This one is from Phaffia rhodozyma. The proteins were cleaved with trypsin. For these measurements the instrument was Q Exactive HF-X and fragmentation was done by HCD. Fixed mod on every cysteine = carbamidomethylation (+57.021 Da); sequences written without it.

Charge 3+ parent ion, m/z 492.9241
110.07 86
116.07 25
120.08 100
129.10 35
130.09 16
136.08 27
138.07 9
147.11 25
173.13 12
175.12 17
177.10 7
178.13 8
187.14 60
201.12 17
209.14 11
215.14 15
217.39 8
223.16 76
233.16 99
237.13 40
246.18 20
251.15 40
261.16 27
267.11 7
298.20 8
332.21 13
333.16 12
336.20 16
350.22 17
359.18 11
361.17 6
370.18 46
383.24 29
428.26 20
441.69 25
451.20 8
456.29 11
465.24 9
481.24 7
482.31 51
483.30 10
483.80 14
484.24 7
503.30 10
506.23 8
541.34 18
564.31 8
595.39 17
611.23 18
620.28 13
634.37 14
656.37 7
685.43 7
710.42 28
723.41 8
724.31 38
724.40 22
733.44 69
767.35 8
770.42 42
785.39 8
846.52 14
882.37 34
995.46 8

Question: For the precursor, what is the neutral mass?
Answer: 1475.750 Da, which is the difference m/z − 1.00728 multiplied by 3.

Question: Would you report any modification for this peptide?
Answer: Yes (cyclisation to pyroglutamate on the N-terminus).

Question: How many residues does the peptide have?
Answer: Its length is 13 residues.

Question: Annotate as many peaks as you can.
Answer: 147.11 -> y_1 | 246.18 -> y_2 | 383.24 -> y_3 | 482.31 -> y_4 | 595.39 -> y_5 | 298.20 -> y_5^2 | 710.42 -> y_6 | 506.23 -> b_4 | 620.28 -> b_6 | 767.35 -> b_7 | 882.37 -> b_8 | 441.69 -> b_8^2 | 995.46 -> b_9 | 129.10 -> y_1-H2O | 130.09 -> y_1-NH3 | 359.18 -> b_3-H2O | 336.20 -> internal VHV | 465.24 -> internal DIVH | 110.07 -> Imm-H | 120.08 -> Imm-F

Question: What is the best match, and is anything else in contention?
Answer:
1) (pyro)-QKHEGGFDIVHVK	almost certain
Looks chimeric with: HIVFLAQR (2+), giving 175.12 -> y_1 | 251.15 -> b_2 | 350.22 -> b_3 | 634.37 -> y_5 | 733.44 -> y_6 | 846.52 -> y_7